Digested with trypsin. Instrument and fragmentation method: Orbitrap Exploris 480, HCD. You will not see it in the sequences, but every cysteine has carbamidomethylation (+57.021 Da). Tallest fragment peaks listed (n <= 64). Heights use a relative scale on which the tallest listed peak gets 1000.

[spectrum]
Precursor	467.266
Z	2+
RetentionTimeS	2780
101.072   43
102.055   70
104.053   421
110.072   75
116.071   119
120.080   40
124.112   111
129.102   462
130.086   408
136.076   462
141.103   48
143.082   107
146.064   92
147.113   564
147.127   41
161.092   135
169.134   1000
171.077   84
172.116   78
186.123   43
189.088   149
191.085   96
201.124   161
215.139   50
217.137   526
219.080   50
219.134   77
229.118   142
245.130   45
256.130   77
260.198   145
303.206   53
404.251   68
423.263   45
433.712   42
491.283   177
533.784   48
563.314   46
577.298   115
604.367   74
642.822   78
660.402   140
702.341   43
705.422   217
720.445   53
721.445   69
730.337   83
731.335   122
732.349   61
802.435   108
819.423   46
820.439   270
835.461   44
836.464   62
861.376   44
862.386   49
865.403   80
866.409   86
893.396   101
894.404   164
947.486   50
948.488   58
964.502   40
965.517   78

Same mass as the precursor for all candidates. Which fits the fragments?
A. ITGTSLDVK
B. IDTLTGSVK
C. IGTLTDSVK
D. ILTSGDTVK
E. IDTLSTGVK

IDTLSTGVK, option E.

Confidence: confident
Annotated peaks: [(147.11, "y1"), (303.21, "y3"), (404.25, "y4"), (491.28, "y5"), (604.37, "y6"), (705.42, "y7"), (820.44, "y8"), (229.12, "b2"), (129.10, "y1-H2O"), (130.09, "y1-NH3"), (802.44, "y8-H2O"), (201.12, "a2")]